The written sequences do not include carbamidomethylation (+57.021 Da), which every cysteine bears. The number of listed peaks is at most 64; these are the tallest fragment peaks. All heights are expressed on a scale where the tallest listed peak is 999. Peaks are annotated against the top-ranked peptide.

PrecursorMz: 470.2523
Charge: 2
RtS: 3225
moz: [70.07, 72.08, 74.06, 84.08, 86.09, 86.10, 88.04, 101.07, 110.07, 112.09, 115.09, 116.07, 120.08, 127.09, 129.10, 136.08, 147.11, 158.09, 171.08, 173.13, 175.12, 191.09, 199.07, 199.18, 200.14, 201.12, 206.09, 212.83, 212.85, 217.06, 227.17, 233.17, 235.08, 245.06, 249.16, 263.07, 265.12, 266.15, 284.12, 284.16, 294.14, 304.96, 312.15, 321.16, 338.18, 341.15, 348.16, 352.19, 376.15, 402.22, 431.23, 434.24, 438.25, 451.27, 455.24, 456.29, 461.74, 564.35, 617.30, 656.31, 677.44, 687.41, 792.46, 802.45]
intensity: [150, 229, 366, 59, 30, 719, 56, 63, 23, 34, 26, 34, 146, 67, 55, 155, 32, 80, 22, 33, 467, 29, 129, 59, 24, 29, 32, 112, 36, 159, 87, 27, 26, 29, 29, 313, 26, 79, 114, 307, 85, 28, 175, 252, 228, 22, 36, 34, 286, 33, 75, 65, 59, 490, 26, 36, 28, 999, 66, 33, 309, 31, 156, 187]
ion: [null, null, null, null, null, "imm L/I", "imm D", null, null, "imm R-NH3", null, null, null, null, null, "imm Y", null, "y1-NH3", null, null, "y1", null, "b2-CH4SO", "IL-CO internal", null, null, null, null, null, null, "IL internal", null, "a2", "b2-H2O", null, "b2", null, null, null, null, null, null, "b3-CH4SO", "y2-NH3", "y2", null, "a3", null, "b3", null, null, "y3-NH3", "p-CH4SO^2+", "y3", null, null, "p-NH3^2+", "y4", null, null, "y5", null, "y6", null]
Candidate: M[+15.9949]DILLYR - 99%
Elemental formula: C42H70N10O12S
Precursor error: +0.5 ppm
Protein: Cystatin (DPMN_056876, A0A9D4CTD3)
Species: Dreissena polymorpha
Precursor neutral mass: 938.490 Da

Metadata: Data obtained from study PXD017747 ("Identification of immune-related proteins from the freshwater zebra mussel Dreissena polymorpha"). The sample originates from Dreissena polymorpha. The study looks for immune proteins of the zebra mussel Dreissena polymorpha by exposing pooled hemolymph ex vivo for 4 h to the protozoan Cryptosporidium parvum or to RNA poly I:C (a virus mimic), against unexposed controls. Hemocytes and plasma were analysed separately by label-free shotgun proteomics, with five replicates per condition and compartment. Protease for the digest: trypsin. Analysis was carried out on Q Exactive HF.